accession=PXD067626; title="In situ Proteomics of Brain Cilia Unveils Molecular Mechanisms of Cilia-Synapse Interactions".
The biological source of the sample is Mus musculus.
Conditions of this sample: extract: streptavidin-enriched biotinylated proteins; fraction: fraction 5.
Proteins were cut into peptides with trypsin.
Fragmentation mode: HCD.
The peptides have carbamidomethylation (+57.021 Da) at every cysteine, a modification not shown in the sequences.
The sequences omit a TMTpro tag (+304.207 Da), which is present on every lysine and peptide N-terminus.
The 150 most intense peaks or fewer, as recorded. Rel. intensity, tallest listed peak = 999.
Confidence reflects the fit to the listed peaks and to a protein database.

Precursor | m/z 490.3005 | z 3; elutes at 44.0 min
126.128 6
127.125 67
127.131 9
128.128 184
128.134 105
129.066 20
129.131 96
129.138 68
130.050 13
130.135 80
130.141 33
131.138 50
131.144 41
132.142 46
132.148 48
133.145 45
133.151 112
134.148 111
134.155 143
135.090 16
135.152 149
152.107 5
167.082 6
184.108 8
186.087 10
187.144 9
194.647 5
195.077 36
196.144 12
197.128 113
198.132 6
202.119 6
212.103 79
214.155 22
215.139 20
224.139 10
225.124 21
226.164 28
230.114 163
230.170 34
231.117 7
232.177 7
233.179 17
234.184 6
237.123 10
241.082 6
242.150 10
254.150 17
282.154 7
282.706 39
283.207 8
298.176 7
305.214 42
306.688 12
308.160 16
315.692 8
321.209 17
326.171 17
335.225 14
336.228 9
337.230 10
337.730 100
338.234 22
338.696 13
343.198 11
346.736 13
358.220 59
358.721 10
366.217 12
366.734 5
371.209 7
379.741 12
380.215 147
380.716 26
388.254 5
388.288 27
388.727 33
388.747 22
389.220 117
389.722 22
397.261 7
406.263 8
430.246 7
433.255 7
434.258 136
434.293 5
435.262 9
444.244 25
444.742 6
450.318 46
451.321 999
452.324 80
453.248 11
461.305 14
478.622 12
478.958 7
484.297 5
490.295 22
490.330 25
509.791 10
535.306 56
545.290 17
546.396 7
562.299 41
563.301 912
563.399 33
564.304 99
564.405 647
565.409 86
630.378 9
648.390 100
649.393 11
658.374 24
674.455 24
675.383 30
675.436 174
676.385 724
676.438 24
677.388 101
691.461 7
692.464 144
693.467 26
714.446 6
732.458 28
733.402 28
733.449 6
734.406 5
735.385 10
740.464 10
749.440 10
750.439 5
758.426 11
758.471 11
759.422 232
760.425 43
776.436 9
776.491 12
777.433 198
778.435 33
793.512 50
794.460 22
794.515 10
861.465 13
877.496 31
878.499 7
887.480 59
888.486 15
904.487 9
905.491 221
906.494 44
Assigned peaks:
451.321,y1
226.164,y1²⁺
564.405,y2
282.706,y2²⁺
692.464,y3
346.736,y3²⁺
793.512,y4
397.261,y4²⁺
434.258,b1
563.301,b2
676.385,b3
777.433,b4
905.491,b5
434.293,y1-NH3
546.396,y2-H2O
674.455,y3-H2O
675.436,y3-NH3
776.491,y4-NH3
388.254,y4-H2O²⁺
388.747,y4-NH3²⁺
545.290,b2-H2O
658.374,b3-H2O
759.422,b4-H2O
887.480,b5-H2O
406.263,a1
535.306,a2
648.390,a3
749.440,a4
877.496,a5
484.297,prec-H2O³⁺
187.144,internal-IT-CO
197.128,internal-IT-H2O
202.119,internal-TQ-CO
212.103,internal-TQ-H2O
214.155,internal-QL-CO
215.139,internal-IT
230.114,internal-TQ
242.150,internal-QL
343.198,internal-ITQ
305.214,cleaved tag
126.128,reporter
127.125,reporter
127.131,reporter
128.128,reporter
128.134,reporter
129.131,reporter
129.138,reporter
130.135,reporter
130.141,reporter
131.138,reporter
131.144,reporter
132.142,reporter
132.148,reporter
133.145,reporter
133.151,reporter
134.148,reporter
134.155,reporter
135.152,reporter
198.132,internal-IT-H2O+i
231.117,internal-TQ+i
283.207,y2²⁺+i
435.262,b1+i
452.324,y1+i
564.304,b2+i
565.409,y2+i
649.393,a3+i
676.438,y3-NH3+i
677.388,b3+i
693.467,y3+i
750.439,a4+i
760.425,b4-H2O+i
778.435,b4+i
794.515,y4+i
878.499,a5+i
888.486,b5-H2O+i
906.494,b5+i
Peptide: EEITQLK [very strong, 99%]
Calculated monoisotopic mass: 1467.8794 Da
Share of listed intensity explained: 83%
Cleavages seen: 6 of 6
From protein: Ribosome-binding protein 1 (Rrbp1, Q99PL5)
Residues: 1539-1545
Taxon: Mus musculus
Precursor neutral mass: 1467.880 Da